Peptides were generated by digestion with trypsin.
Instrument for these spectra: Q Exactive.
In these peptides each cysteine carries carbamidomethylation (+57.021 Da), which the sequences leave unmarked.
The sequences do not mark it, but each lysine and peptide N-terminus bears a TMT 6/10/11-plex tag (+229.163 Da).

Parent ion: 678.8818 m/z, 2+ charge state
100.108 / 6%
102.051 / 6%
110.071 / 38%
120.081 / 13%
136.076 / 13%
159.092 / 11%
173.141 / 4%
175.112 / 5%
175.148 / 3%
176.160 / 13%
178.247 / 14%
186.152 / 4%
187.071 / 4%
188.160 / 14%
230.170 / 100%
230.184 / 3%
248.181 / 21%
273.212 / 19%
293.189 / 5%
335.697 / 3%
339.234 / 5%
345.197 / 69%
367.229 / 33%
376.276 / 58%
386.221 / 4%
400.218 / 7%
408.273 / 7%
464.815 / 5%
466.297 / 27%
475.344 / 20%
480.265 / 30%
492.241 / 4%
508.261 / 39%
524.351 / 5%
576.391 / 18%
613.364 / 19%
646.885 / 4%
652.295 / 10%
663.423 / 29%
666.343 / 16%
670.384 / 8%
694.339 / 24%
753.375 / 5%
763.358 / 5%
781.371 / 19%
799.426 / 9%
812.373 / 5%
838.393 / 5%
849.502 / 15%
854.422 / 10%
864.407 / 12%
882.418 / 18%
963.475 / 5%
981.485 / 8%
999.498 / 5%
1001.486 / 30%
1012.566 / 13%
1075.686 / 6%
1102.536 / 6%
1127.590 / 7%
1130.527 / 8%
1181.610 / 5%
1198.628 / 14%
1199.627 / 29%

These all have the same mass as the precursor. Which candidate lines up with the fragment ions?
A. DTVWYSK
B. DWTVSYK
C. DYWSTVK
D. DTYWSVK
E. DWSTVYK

C: DYWSTVK.

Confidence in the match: confident, 99%
Annotation: imm. Y 136.076 | imm. W 159.092 | cleaved tag 230.170 | b1 345.197 | y1 376.276 | y2 475.344 | a2 480.265 | b2 508.261 | y3 576.391 | y4 663.423 | a3 666.343 | b3 694.339 | a4 753.375 | b4-H2O 763.358 | b4 781.371 | y5 849.502 | a5 854.422 | b5-H2O 864.407 | b5 882.418 | b6-H2O 963.475 | b6 981.485 | y6 1012.566